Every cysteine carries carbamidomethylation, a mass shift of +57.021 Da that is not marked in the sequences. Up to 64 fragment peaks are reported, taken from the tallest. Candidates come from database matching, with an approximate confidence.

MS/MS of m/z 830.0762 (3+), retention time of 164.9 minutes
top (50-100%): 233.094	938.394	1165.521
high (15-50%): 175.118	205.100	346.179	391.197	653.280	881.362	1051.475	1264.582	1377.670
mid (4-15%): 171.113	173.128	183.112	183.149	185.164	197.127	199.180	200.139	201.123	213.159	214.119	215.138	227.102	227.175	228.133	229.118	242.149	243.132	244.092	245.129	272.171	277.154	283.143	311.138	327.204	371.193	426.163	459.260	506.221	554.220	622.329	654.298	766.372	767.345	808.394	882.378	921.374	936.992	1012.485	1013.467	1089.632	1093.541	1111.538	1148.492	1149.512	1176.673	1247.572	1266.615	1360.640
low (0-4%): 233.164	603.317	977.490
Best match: TMIIYFDQVLVNIGNNFDSER
Conf.: near certain, 99%
Modifications: none
Elemental formula: C111H170N28O35S
Calculated mass: 2487.2104 Da
Error: -1.5 ppm
Matched intensity: 79%
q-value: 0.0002
From protein: Cerebellin-1 (Cbln1, Q9R171)
Position in protein: 81-101
Observed mass: 2487.207 Da
Stretches of unproven order: T1-M2, F6-Q8, S19-E20
Ions assigned:
mz,ion
938.394,y(8)
233.094,b(2)
1165.521,y(10)
205.100,a(2)
346.179,b(3)
175.118,y(1)
391.197,y(3)
1264.582,y(11)
1051.475,y(9)
881.362,y(7)
1377.670,y(12)
653.280,y(5)
199.180,II-CO internal
200.139,QV-CO internal
1012.485,b(8)
1148.492,y(10)-NH3
228.133,QV internal
244.092,DQ internal
1111.538,b(9)
227.175,II internal
213.159,VL internal
506.221,y(4)
459.260,b(4)
1247.572,y(11)-NH3
622.329,b(5)
311.138,YF internal
767.345,y(6)
921.374,y(8)-NH3
1360.640,y(12)-NH3
283.143,YF-CO internal
277.154,IY internal
554.220,YFDQ internal
1093.541,b(9)-H2O
185.164,VL-CO internal
214.119,VN internal
171.113,IG internal
426.163,YFD internal
327.204,LVN internal
245.129,MI internal

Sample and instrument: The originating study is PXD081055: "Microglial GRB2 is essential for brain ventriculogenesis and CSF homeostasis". Sample species: Mus musculus. Proteolysis: trypsin. Peptides were fragmented with HCD and the spectra were recorded on Q Exactive Plus.